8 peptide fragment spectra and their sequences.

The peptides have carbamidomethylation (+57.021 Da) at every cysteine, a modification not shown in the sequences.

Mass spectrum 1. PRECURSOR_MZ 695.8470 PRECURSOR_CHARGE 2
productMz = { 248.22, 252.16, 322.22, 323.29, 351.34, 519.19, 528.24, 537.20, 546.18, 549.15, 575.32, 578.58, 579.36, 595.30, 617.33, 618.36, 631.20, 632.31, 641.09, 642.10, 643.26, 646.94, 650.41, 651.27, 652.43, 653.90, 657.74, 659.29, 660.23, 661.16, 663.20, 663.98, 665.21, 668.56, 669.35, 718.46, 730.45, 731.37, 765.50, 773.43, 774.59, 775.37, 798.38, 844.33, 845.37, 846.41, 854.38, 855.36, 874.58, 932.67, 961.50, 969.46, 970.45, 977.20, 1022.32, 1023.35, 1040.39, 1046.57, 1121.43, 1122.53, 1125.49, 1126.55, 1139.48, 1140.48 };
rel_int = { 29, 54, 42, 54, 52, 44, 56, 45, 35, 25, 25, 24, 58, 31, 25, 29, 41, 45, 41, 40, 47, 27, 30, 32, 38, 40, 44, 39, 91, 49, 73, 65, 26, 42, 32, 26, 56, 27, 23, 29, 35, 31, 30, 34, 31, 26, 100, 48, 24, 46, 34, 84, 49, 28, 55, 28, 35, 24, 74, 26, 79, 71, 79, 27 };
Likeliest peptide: EK[Label:13C(6)15N(2)]GVDCDIDVPK[Label:13C(6)15N(2)] (99%)
Bond coverage: 7 of 11
From protein: Tyrosine-protein phosphatase non-receptor type 11 (PTPN11, Q06124)
Location: 481-492
Explained peaks: 854.38 y7, 969.46 y8, 1125.49 y10, 1139.48 b10, 1126.55 y10 iso1, 579.36 y5, 252.16 y2, 323.29 b3, 351.34 y3, 970.45 y8 iso1, 855.36 y7 iso1, 537.20 b5, 1040.39 b9, 248.22 b2-H2O, 1140.48 b10 iso1

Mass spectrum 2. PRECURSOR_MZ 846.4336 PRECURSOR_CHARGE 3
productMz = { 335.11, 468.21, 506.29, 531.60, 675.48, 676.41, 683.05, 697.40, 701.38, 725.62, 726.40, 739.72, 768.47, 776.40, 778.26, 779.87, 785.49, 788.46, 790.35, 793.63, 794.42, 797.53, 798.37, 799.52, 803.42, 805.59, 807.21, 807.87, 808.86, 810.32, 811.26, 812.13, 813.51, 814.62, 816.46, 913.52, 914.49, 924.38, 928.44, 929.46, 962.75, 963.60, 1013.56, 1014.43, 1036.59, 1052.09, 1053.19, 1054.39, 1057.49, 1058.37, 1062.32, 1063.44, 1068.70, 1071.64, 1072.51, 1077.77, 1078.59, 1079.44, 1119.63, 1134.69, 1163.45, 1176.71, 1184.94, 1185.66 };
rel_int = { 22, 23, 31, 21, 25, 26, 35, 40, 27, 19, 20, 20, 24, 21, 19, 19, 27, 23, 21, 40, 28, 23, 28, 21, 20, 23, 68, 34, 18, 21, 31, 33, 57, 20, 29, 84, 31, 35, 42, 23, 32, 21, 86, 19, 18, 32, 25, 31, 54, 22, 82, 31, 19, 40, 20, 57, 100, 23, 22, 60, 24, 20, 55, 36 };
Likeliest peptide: APTIETVVLYTGETPSEQDQGK[Label:13C(6)15N(2)]R[Label:13C(6)15N(4)] (99%)
Bond coverage: 13 of 22
From protein: Large ribosomal subunit protein bL32m (MRPL32, Q9BYC8)
Location: 151-173
Explained peaks: 1013.56 y18^2+, 913.52 y16^2+, 1062.32 y9, 807.21 y14^2+, 1134.69 y20^2+, 1077.77 y19^2+, 1184.94 y21^2+, 1071.64 b20-H2O^2+, 924.38 b9, 962.75 y17^2+, 1063.44 y9 iso1, 811.26 b8, 506.29 y4, 675.48 y12^2+, 1163.45 y10, 531.60 y9^2+, 725.62 y13^2+

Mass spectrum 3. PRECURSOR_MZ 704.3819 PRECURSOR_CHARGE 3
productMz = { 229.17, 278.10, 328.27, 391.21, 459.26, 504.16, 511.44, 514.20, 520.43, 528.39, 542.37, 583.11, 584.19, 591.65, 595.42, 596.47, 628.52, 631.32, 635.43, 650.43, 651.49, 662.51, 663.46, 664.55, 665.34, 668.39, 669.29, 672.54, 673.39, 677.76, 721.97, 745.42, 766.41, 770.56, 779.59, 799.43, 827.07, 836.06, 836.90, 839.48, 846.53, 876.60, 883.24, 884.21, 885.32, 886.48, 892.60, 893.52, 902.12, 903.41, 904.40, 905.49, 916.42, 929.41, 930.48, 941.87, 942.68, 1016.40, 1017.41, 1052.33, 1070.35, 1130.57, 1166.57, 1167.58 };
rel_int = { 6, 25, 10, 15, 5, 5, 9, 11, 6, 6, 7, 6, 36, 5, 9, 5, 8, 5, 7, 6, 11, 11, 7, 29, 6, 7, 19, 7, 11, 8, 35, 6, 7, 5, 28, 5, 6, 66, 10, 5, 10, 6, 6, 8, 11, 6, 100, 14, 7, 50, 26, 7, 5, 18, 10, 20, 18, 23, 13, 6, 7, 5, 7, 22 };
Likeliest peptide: DLVIIDDR[Label:13C(6)]HVYTQQEVR[Label:13C(6)] (99%)
Bond coverage: 9 of 16
From protein: Polyphosphoinositide phosphatase (FIG4, Q92562)
Location: 48-64
Explained peaks: 892.60 y14^2+, 836.06 y13^2+, 721.97 y11^2+, 664.55 y10^2+ or b11-H2O^2+, 779.59 y12^2+, 941.87 y15^2+, 669.29 b6, 929.41 y7, 391.21 y3-H2O, 673.39 b11^2+, 328.27 b3, 930.48 y7 iso1, 595.42 y14^3+, 542.37 b9^2+, 229.17 b2, 916.42 b15^2+

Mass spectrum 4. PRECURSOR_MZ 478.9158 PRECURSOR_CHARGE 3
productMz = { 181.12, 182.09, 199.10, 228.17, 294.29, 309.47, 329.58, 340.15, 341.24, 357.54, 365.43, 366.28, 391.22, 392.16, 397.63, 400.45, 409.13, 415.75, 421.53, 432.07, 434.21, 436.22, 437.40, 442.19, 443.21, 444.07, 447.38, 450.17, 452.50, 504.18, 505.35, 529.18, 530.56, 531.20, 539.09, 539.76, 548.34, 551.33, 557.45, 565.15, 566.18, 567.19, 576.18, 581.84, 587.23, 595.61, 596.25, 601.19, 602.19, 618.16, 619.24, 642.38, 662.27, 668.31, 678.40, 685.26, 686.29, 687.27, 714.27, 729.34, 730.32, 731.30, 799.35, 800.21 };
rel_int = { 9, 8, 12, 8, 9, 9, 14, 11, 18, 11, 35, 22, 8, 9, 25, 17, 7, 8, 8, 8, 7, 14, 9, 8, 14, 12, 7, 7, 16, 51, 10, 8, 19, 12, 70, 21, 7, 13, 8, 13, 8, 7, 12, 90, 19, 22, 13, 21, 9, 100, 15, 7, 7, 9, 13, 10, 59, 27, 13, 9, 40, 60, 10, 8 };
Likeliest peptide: EDLDK[Label:2H(4)]VLNYCR[Label:13C(6)] (99%)
Bond coverage: 6 of 10
From protein: Transportin-3 (TNPO3, Q9Y5L0)
Location: 287-297
Explained peaks: 618.16 y4, 539.09 y8^2+ or b9-H2O^2+, 731.30 y5, 504.18 y3, 601.19 y4-NH3, 341.24 y2, 619.24 y4 iso1, 340.15 b3-H2O, 505.35 y3 iso1, 181.12 y1, 602.19 y4-NH3 iso1, 415.75 y6^2+, 409.13 b7^2+

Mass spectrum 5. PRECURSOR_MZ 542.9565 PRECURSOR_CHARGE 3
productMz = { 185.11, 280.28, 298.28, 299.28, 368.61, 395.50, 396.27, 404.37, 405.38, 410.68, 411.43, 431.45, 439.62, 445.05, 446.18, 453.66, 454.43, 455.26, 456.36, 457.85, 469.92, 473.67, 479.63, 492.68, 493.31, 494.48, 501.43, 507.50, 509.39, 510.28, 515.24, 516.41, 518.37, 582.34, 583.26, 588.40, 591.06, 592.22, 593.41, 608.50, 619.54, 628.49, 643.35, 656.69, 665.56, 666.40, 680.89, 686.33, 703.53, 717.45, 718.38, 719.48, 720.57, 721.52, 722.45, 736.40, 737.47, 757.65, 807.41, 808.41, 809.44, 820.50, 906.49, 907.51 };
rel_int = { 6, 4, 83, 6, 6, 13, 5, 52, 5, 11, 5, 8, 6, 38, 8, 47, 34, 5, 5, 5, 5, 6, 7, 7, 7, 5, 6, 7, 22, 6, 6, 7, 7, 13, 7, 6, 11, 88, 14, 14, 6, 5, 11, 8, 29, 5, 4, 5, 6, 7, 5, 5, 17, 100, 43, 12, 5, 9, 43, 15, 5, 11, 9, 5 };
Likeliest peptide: R[Label:13C(6)15N(4)]PQTDQAVEFFIR[Label:13C(6)15N(4)] (99%)
Bond coverage: 7 of 12
From protein: Stromal membrane-associated protein 1 (SMAP1, Q8IYB5)
Location: 108-120
Explained peaks: 721.52 y5, 592.22 b10^2+ or y4, 298.28 y2, 404.37 b7^2+, 453.66 b8^2+, 722.45 y5 iso1, 807.41 b7, 665.56 b11^2+, 509.39 b9-H2O^2+, 808.41 b7 iso1, 395.50 b7-H2O^2+, 736.40 b6, 820.50 y6, 410.68 y6^2+, 906.49 b8, 518.37 b9^2+, 493.31 b4, 185.11 y1, 737.47 b6 iso1, 907.51 b8 iso1, 280.28 y2-H2O

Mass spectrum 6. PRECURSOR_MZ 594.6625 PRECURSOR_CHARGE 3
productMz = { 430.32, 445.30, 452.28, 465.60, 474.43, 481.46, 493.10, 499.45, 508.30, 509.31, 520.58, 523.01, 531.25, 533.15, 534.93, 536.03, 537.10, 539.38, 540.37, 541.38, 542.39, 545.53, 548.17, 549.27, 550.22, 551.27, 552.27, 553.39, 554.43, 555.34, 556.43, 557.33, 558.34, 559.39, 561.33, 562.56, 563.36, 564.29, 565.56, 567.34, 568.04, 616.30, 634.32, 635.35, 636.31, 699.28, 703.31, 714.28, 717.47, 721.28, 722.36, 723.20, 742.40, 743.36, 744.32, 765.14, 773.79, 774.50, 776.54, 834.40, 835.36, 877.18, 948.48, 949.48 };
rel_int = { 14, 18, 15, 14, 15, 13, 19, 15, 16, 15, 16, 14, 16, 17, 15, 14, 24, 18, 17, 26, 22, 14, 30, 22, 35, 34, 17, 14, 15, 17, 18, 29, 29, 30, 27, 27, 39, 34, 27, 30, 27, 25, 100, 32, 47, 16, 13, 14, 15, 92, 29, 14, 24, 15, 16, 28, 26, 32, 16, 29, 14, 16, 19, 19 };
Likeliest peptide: VK[Label:13C(6)15N(2)]LDSPAGTALSPSGHTK[Label:13C(6)15N(2)] (99%)
Bond coverage: 5 of 17
From protein: Pyrroline-5-carboxylate reductase 1, mitochondrial (PYCR1, P32322)
Location: 290-307
Explained peaks: 634.32 y6, 721.28 y7, 635.35 y6 iso1, 722.36 y7 iso1, 834.40 y8, 568.04 y12^2+, 616.30 y13^2+ or y6-H2O, 948.48 b10, 531.25 b11^2+, 717.47 y15^2+, 835.36 y8 iso1, 703.31 y7-H2O

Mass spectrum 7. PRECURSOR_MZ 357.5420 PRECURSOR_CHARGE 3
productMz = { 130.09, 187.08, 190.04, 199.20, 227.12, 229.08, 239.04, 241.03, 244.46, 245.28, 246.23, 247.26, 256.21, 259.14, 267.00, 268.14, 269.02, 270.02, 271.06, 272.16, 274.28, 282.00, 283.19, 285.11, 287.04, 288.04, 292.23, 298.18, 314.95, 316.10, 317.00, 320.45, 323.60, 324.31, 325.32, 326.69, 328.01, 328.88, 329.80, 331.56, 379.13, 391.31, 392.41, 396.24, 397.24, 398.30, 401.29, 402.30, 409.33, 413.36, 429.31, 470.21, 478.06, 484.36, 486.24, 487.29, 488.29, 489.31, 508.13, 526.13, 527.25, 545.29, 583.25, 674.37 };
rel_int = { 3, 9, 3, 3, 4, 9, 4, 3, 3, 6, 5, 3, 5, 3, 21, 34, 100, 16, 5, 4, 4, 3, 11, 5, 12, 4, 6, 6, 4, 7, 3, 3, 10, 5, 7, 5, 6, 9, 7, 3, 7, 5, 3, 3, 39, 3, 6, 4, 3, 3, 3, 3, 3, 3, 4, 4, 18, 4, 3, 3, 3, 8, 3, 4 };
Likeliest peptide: K[Label:2H(4)]LLEGEESR[Label:13C(6)] (99%)
Bond coverage: 4 of 8
Explained peaks: 397.24 y3, 268.14 y2, 488.29 b4, 283.19 y5-H2O^2+, 328.88 b6-H2O^2+, 229.08 b2-NH3, 545.29 b5, 379.13 y3-H2O, 674.37 b6, 489.31 b4 iso1, 398.30 y3 iso1, 583.25 y5

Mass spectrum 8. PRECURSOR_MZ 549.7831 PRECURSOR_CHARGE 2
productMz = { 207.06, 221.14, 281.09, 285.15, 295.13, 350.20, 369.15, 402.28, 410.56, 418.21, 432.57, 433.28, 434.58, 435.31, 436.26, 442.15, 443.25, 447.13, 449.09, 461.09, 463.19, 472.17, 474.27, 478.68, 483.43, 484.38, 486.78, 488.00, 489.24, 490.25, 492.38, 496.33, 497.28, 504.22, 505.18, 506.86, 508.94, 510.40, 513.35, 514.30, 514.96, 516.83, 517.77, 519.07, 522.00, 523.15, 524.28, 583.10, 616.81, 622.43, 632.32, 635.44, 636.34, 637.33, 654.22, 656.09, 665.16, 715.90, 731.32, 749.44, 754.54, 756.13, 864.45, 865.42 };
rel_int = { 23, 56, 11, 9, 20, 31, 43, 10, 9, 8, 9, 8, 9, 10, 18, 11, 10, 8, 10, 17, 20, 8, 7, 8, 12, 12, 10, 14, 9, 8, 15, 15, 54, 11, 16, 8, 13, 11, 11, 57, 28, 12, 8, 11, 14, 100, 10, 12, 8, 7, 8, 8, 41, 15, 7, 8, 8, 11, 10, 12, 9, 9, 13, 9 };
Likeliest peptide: SFDLISHNR[Label:13C(6)15N(4)] (99%)
Bond coverage: 5 of 8
From protein: Arf-GAP with SH3 domain, ANK repeat and PH domain-containing protein 1 (ASAP1, Q9ULH1)
Location: 384-392
Explained peaks: 523.15 y4, 497.28 y8-H2O^2+, 636.34 y5, 350.20 b3, 207.06 a2, 463.19 b4, 436.26 y3, 637.33 y5 iso1, 864.45 y7, 749.44 y6, 524.28 y4 iso1, 418.21 y3-H2O, 635.44 a6

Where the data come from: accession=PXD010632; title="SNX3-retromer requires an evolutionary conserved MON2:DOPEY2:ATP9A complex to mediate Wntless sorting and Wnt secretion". Biological source: Homo sapiens. Recorded for this sample: strain: RPE-1; material: cell lysate; extract: GFP nanotrap immunoprecipitation; silac channels: GFP (light), GFP-SNX3 (medium), GFP-SNX12 (heavy). The protease here was trypsin. Tandem mass spectra were obtained on LTQ Orbitrap Velos by means of CID fragmentation. MS2 resolution: low (0.5 m/z tolerance).